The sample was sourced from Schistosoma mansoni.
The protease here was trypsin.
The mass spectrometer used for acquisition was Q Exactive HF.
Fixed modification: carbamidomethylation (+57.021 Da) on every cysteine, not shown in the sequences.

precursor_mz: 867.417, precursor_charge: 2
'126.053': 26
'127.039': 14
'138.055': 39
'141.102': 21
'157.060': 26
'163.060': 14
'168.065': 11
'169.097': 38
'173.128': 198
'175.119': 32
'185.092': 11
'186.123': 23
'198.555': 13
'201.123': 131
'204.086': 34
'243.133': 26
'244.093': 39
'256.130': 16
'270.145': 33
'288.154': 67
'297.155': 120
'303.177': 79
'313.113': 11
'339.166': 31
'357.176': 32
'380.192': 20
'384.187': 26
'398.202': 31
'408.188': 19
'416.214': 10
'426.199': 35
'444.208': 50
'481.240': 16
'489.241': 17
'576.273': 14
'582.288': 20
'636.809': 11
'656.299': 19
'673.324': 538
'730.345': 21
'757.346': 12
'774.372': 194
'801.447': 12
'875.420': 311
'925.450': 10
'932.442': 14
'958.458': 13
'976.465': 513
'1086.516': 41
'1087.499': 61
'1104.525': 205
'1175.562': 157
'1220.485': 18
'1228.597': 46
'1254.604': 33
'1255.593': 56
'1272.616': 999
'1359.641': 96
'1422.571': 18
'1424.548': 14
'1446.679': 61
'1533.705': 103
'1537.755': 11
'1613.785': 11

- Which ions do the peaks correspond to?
  141.102 = internal PA-CO; 169.097 = internal PA; 173.128 = a2; 175.119 = y1; 185.092 = internal SP; 201.123 = b2; 256.130 = internal SPA; 270.145 = b3-H2O; 288.154 = b3; 297.155 = internal PAQ; 303.177 = y2; 357.176 = b4-H2O; 384.187 = internal SPAQ; 398.202 = internal PAQT; 444.208 = b5-H2O; 489.241 = y4; 576.273 = y5; 636.809 = y12(2+); 656.299 = y6-NH3; 673.324 = y6; 757.346 = y7-NH3; 774.372 = y7; 875.420 = y8; 958.458 = y9-H2O; 976.465 = y9; 1086.516 = y10-H2O; 1087.499 = y10-NH3; 1104.525 = y10; 1175.562 = y11; 1254.604 = y12-H2O; 1255.593 = y12-NH3; 1272.616 = y12; 1359.641 = y13; 1446.679 = y14; 1533.705 = y15

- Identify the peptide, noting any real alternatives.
  SISSSPAQTTTPSGEQR
Conf.: 99%

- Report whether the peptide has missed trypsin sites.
  No missed cleavages.

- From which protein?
  Putative aquaporin-3 (G4V740), residues 283 to 299.

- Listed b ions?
  b2 and b3.

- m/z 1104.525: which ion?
  Peak at m/z 1104.525, assigned y10: the last 10 residues (QTTTPSGEQR), charge 1+.